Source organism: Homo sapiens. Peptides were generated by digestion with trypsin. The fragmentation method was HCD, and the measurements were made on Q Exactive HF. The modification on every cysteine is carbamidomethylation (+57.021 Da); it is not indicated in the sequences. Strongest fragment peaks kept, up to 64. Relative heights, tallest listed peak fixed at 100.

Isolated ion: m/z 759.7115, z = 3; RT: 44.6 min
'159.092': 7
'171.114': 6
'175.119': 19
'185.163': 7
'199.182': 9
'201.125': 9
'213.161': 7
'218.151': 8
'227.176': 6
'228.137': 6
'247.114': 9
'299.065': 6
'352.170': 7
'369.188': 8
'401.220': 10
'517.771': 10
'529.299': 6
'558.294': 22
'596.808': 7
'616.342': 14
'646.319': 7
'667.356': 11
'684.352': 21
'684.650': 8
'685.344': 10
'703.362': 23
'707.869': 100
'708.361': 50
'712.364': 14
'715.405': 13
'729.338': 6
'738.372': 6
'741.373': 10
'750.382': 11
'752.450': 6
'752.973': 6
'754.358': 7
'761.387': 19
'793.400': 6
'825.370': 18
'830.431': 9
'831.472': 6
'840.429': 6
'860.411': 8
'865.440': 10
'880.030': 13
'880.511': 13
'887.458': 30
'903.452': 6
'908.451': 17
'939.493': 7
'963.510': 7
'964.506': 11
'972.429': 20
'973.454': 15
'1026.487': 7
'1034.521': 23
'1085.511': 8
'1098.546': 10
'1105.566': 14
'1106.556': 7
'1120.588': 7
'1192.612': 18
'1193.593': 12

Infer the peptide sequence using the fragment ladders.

The precursor at m/z 759.7115 with charge 3+ has a neutral mass of 2276.113 Da.

The y series is read from the C-terminus and starts from water plus a proton (19.018):
y1 175.119: +156.101 = R
y3 401.220: +226.101 = a gap that fits E + P (order open)
y4 529.299: +128.079 = K
y5 616.342: +87.043 = S
y6 715.405: +99.063 = V
y7 830.431: +115.026 = D
y8 887.458: +57.027 = G
y9 1034.521: +147.063 = F
y10 1105.566: +71.045 = A
y11 1192.612: +87.046 = S
Gap between the last y ion and the whole peptide (MH+): 1084.51 = a gap, left open

The b-ion series, read from the N-terminus, with a start of 1.007 (one proton):
b2 227.176: +226.169 = possibly L/I + L/I
b? 825.370: +598.194 = a gap, left open
b? 972.429: +147.059 = F
b? 1085.511: +113.082 = L/I

These steps get as far as [226.169][598.194]FLSAFGDVSK[226.101]R, leaving the gaps open. I and L are not distinguished.

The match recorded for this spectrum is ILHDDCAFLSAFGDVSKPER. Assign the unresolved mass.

- IL: calculated 226.168, observed 226.169
- HDDC(cam)A: calculated 598.181, observed 598.194
- PE: calculated 226.095, observed 226.101
Whole peptide: calculated 2276.090 Da, measured 2276.113.

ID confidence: 99%
Explained peaks: [(175.119, "y1+"), (199.182, "a2+"), (227.176, "b2+"), (401.220, "y3+"), (517.771, "y9++"), (529.299, "y4+"), (596.808, "y11++"), (616.342, "y5+"), (715.405, "y6+"), (825.370, "b7+"), (830.431, "y7+"), (887.458, "y8+"), (972.429, "b8+"), (1034.521, "y9+"), (1085.511, "b9+"), (1105.566, "y10+"), (1192.612, "y11+")]